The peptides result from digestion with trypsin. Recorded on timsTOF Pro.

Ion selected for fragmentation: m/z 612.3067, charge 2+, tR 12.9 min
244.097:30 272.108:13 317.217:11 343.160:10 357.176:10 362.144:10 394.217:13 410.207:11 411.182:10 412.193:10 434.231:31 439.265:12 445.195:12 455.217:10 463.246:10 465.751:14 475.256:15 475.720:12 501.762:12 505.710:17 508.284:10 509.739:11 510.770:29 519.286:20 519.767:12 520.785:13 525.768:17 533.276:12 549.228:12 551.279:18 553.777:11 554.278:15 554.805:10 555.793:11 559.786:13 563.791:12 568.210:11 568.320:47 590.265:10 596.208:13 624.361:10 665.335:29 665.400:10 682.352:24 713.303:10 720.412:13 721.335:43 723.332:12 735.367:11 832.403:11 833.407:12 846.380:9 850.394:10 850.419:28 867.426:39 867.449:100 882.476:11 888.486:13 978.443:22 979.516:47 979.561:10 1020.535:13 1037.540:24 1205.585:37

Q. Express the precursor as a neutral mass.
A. The m/z less the proton mass (1.00728), all multiplied by 2, is 1222.599 Da.

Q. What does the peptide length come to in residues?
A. 12 residues long.

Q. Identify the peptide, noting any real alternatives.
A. DAGLGQNHNAVK (very high)

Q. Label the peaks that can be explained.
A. 244.10 is b3+ | 317.22 is y3+ | 357.18 is b4+ | 434.23 is y8++ | 445.20 is b9-H2O++ | 510.77 is y10-NH3++ | 519.29 is y10++ | 554.81 is y11++ | 568.32 is y5+ | 665.34 is y6-NH3+ | 682.35 is y6+ | 850.42 is y8-NH3+ | 867.45 is y8+ | 978.44 is b10+ | 1020.54 is y10-NH3+ | 1037.54 is y10+